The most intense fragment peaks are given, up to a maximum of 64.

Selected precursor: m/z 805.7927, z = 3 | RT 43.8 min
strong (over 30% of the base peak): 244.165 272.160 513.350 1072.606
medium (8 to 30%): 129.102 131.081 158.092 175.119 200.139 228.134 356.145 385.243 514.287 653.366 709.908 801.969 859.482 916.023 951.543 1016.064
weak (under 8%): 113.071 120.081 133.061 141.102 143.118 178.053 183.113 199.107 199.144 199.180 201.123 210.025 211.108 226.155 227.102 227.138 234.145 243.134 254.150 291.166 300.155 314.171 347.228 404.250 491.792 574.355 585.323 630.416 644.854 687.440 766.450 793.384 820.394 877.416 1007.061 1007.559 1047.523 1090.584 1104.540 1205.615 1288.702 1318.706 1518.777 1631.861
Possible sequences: {"(+57.02)-TLIEALDAIIPPERPTDKPLR": "more likely than not, 65%", "none of these": "less likely, 35%"}
Annotation: a1 = 131.081; y1-NH3 = 158.092; y1 = 175.119; int. PT = 199.107; int. KP = 226.155; int. PE = 227.102; int. IE = 243.134; a2 = 244.165; b2-H2O = 254.150; b2 = 272.160; int. ALD = 300.155; int. IEA = 314.171; b3 = 385.243; y8^2 = 491.792; y4 = 513.350; b4 = 514.287; b5 = 585.323; y11-NH3^2 = 644.854; y11^2 = 653.366; y12^2 = 709.908; y13^2 = 766.450; y14^2 = 801.969; y15^2 = 859.482; y16^2 = 916.023; y17^2 = 951.543; b18-H2O^2 = 1007.061; b18-H2O^2 iso1 = 1007.559; b18^2 = 1016.064; y19^2 = 1072.606; y11-NH3 = 1288.702

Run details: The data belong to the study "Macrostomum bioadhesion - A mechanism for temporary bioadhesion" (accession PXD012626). The origin of the sample is Macrostomum lignano. Sample details: strain: DV1; material: adhesive footprints. Cleavage enzyme: trypsin. Instrument = Q Exactive; fragmentation = HCD.